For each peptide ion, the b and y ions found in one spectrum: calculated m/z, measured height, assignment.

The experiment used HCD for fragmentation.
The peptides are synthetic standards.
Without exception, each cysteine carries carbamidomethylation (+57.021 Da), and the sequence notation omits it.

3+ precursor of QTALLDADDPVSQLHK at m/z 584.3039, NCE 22
147.113	4 <y1>
230.114	8 <b2>
404.737	32 <y7 2+>
462.251	12 <y8 2+>
519.764	4 <y9 2+>
555.283	24 <y10 2+>
612.346	12 <y5>
612.796	92 <y11 2+>
642.346	8 <b6>
669.338	100 <y12 2+>
725.880	16 <y13 2+>
761.399	40 <y14 2+>
808.468	16 <y7>
811.923	8 <y15 2+>

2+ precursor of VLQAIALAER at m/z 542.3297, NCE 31
175.119	67 <y1>
213.160	36 <b2>
304.162	7 <y2>
341.218	30 <b3>
375.199	22 <y3>
412.255	25 <b4>
436.253	12 <y8 2+>
488.283	31 <y4>
559.320	100 <y5>
672.404	63 <y6>
743.441	97 <y7>
871.500	87 <y8>
984.584	6 <y9>

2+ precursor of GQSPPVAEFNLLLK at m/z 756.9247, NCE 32
147.113	6 <y1>
186.087	12 <b2>
260.197	7 <y2>
273.119	6 <b3>
373.281	3 <y3>
486.365	1 <y4>
566.293	2 <b6>
572.342	15 <y10 2+>
600.408	2 <y5>
620.869	100 <y11 2+>
664.385	2 <y12 2+>
747.476	4 <y6>
876.519	7 <y7>
947.556	18 <y8>
1046.625	9 <y9>
1143.677	34 <y10>
1240.730	17 <y11>
1327.762	8 <y12>

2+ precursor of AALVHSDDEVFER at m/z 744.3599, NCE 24
143.081	3 <b2>
175.119	8 <y1>
256.166	52 <b3>
304.162	3 <y2>
355.234	14 <b4>
451.230	5 <y3>
492.293	30 <b5>
550.298	6 <y4>
567.247	100 <y9 2+>
579.325	9 <b6>
616.781	38 <y10 2+>
673.323	27 <y11 2+>
679.341	12 <y5>
694.352	4 <b7>
708.841	7 <y12 2+>
794.368	9 <y6>
809.379	7 <b8>
909.395	14 <y7>
938.421	4 <b9>
996.427	65 <y8>
1037.490	4 <b10>
1133.486	69 <y9>
1184.558	1 <b11>
1232.554	12 <y10>
1313.601	4 <b12>
1345.638	1 <y11>

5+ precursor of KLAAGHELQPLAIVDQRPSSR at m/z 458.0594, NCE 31
175.119	5 <y1>
289.674	2 <b6 2+>
316.847	1 <b9 3+>
354.195	10 <b7 2+>
365.701	78 <y6 2+>
410.737	15 <b8 2+>
423.215	17 <y7 2+>
441.282	2 <b5>
446.236	12 <y4>
446.921	1 <y12 3+>
472.749	42 <y8 2+>
474.767	76 <b9 2+>
523.293	11 <b10 2+>
529.291	34 <y9 2+>
564.810	100 <y10 2+>
578.341	2 <b6>
579.835	4 <b11 2+>
615.354	5 <b12 2+>
621.352	6 <y11 2+>
669.878	2 <y12 2+>
820.468	9 <b8>
948.526	6 <b9>

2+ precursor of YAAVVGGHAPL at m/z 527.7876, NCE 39
229.155	28 <y2>
235.108	100 <b2>
300.192	5 <y3>
306.145	55 <b3>
325.685	1 <y7 2+>
405.213	5 <b4>
437.251	3 <y4>
494.272	3 <y5>
551.294	7 <y6>
650.362	7 <y7>
749.430	3 <y8>
820.468	3 <y9>
891.505	1 <y10>

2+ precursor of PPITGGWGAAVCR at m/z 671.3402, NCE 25
175.119	7 <y1>
195.113	3 <b2>
308.197	20 <b3>
335.150	3 <y2>
409.245	14 <b4>
505.255	4 <y4>
622.814	100 <y12 2+>
633.314	24 <y6>
709.367	4 <b7>
819.393	6 <y7>
876.414	13 <y8>
908.462	5 <b10>
933.436	37 <y9>
1007.531	5 <b11>
1034.484	55 <y10>
1147.568	12 <y11>
1244.620	16 <y12>